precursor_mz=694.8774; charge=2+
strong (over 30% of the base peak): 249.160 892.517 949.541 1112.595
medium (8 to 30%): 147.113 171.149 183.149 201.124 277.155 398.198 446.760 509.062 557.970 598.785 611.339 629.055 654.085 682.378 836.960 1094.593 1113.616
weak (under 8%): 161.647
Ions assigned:
m/z 147.113: y1
m/z 249.160: a2
m/z 277.155: b2
m/z 446.760: y8(2+)
m/z 611.339: y5
m/z 682.378: y6
m/z 892.517: y8
m/z 949.541: y9
m/z 1094.593: y10-H2O
m/z 1112.595: y10
Putative peptide: YIYGPIASTIYK (firm)
Modifications: none
Monoisotopic mass: 1387.7388 Da
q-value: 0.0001
Source protein: Mast cell carboxypeptidase A (Cpa3, P15089)
Position in protein: 346-357
Measured neutral mass: 1387.740 Da

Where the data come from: The sample originates from Mus musculus. Digest: trypsin. Fragment spectra were generated by HCD and measured on Orbitrap Exploris 480.